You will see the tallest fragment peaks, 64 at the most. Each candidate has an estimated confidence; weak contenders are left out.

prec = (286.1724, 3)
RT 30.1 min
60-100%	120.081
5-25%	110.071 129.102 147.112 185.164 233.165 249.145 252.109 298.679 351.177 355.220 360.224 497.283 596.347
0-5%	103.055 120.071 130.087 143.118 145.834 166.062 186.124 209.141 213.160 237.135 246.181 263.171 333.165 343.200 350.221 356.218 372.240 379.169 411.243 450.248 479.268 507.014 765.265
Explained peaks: y1 (147.112); y2 (246.181); y5 (596.347); y5^2 (298.679); y6^2 (355.220); b3 (360.224); b4 (497.283); b4^2 (249.145); y1-H2O (129.102); y1-NH3 (130.087); y3-NH3 (343.200); b4-H2O (479.268); a2 (233.165); internal LV-CO (185.164); internal LV (213.160); internal VH (237.135); internal HN (252.109); internal VHN (351.177); H immonium (110.071); F immonium (120.081)
Rank 1: FLVHNVK
Confidence in the match: very high
PTMs: none; Molecular formula: C41H65N11O9; Intensity explained: 91%; Backbone bonds with an ion: 6 of 6; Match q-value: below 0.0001; Residues the ladder does not order: none

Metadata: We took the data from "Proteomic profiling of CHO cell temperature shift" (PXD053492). The sample is from Cricetulus griseus. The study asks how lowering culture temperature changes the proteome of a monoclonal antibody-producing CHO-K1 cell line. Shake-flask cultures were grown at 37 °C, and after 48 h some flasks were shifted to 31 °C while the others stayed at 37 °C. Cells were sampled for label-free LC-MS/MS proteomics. Experimental condition: strain: CHO-K1 (monoclonal antibody producing); material: cells; medium: SFM-II; treatment: 37 °C (no shift). The sample was digested using trypsin. Spectra were recorded on Orbitrap Eclipse using HCD fragmentation.